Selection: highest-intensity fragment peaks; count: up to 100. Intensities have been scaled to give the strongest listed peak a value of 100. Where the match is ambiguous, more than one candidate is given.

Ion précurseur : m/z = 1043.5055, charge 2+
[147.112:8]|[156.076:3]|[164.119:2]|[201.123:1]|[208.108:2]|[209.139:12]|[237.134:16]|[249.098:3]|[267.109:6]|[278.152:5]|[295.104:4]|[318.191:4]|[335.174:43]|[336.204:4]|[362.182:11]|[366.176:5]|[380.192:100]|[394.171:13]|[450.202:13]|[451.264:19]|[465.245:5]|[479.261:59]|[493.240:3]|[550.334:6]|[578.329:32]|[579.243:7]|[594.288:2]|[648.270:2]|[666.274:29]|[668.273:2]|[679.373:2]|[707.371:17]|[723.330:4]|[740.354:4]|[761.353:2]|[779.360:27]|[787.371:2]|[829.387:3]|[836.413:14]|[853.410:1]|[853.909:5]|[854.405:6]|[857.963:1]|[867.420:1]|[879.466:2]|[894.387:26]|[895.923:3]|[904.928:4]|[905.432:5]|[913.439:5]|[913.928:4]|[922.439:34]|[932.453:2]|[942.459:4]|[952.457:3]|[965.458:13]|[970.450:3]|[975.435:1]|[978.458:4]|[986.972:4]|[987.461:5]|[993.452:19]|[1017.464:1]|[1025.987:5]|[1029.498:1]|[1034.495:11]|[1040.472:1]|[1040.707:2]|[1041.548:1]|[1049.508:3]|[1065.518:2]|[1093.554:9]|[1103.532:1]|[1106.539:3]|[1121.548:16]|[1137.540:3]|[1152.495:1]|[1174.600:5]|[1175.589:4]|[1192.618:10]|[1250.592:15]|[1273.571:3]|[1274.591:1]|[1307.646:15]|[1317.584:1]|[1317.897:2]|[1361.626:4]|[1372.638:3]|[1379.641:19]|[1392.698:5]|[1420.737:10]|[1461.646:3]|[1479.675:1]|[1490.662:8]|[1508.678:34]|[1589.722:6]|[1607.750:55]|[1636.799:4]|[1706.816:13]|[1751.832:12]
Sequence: LEHVVEEEKVDISEDGMK
Confidence in the match: high, 99%
Not ruled out: n/a
Calculated mass: 2084.9936 Da
Matched intensity: 88%
Backbone bonds with an ion: 16 of 17
Measured neutral mass: 2084.996 Da
Residues whose order the peaks leave open: L1-E2
What each peak is: b3 (380.192) | b4 (479.261) | y14 (1607.750) | y3 (335.174) | y13 (1508.678) | y16 2+ (922.439) | b5 (578.329) | y6 (666.274) | y7 (779.360) | y8 (894.387) | a4 (451.264) | y12 (1379.641) | y9 (993.452) | b6 (707.371) | y10 (1121.548) | internal HV (237.134) | y11 (1250.592) | b11 (1307.646) | b7 (836.413) | y4 (450.202) | b8 (965.458) | y15 (1706.816) | internal HV-CO (209.139) | b15 (1751.832) | p-H2O 2+ (1034.495) | b3-H2O (362.182) | b12 (1420.737) | b10 (1192.618) | b9 (1093.554) | y1 (147.112) | y13-H2O (1490.662) | y5 (579.243) | internal EH (267.109) | a5 (550.334) | y15 2+ isotope (854.405) | y14-H2O (1589.722) | internal EHVV (465.245) | y2 (278.152) | y16-H2O 2+ (913.439) | b16 2+ isotope (905.432) | b10-H2O (1174.600) | internal EHV (366.176) | y15 2+ (853.909) | b10-NH3 (1175.589) | internal HVV (336.204) | y16-NH3 2+ (913.928) | b16 2+ (904.928) | y12-H2O (1361.626) | b14 (1636.799) | b16-H2O 2+ (895.923) | b17 2+ (970.450) | internal EH-H2O (249.098) | y7-H2O (761.353) | a6 (679.373) | y6-H2O (648.270) | y9-H2O (975.435) | y10-H2O (1103.532) | b15-H2O 2+ (867.420) | internal IS (201.123)

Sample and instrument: Taxonomy: Homo sapiens. Protease: trypsin. Fragmentation = HCD.